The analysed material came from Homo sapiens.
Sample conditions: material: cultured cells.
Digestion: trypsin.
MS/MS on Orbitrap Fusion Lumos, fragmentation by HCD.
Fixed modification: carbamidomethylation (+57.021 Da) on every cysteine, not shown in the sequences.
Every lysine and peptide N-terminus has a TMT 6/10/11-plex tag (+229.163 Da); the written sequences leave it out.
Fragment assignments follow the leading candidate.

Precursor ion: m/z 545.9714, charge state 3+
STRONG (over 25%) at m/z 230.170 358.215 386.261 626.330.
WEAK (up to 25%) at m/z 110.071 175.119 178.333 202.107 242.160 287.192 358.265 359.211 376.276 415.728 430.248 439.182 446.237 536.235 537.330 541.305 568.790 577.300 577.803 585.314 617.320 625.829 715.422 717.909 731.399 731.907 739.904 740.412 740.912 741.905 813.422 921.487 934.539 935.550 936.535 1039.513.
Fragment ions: y1 175.119; y4 446.237; y6 715.422; y6^2 358.215; y7^2 415.728; y10^2 577.300; y11^2 625.829; b1 287.192; b2 386.261; b7 921.487; b12^2 731.399; y5-NH3 585.314; y7-NH3 813.422; y9-NH3 1039.513; y10-NH3^2 568.790; y11-NH3^2 617.320; a2 358.265; PPED internal 439.182; PPPED internal 536.235; tag ion 230.170; y11^2 M+1 626.330; b12^2 M+1 731.907
Top candidate: GVPPPEDLRSPSR 99%
Share of listed intensity explained: 75%
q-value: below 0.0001
Taxon: Homo sapiens
Measured neutral mass: 1634.892 Da
Residues the ladder does not order: P4-E6, L8-R9, S10-S12